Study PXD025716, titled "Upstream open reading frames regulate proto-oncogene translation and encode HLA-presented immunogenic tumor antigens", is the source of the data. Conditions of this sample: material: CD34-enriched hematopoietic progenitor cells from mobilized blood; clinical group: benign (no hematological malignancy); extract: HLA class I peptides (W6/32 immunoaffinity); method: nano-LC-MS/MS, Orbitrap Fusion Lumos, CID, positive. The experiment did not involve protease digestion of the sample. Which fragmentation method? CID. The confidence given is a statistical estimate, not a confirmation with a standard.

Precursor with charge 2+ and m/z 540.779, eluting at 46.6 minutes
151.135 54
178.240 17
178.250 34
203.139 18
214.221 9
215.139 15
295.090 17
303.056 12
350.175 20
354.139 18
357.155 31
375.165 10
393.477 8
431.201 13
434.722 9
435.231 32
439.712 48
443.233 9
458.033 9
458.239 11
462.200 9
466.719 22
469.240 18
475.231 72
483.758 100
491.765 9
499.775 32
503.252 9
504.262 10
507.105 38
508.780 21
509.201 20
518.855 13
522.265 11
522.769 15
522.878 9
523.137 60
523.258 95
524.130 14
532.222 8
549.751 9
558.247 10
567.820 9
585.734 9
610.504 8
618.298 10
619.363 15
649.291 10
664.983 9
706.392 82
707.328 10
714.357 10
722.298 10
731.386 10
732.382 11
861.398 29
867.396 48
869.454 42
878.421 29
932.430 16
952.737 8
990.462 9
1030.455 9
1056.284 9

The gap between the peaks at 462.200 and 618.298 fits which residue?
Peak-to-peak difference 156.098; matches arginine (R), residue mass 156.101.

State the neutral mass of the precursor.
Evaluating 2 × (m/z − 1.00728) gives 1079.543 Da.

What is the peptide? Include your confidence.
NPYSRLM(ox)AL (high)

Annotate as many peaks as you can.
203.139 y2, 350.175 y3, 357.155 b3-18, 375.165 b3, 431.201 b7-17^2+, 435.231 y7^2+, 439.712 b7^2+, 462.200 b4, 466.719 b8-17^2+, 475.231 b8^2+, 483.758 y8^2+, 504.262 SRLM(ox) internal, 508.780 prec-64^2+, 618.298 b5, 619.363 y5, 706.392 y6, 714.357 b6-17, 731.386 b6, 861.398 b7-17, 869.454 y7, 878.421 b7, 932.430 b8-17

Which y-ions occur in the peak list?
y2, y3, y5, y6, y7 and y8.

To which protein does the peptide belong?
Ubiquitin-like modifier-activating enzyme 5 (UBA5, Q9GZZ9), residues 51 to 59.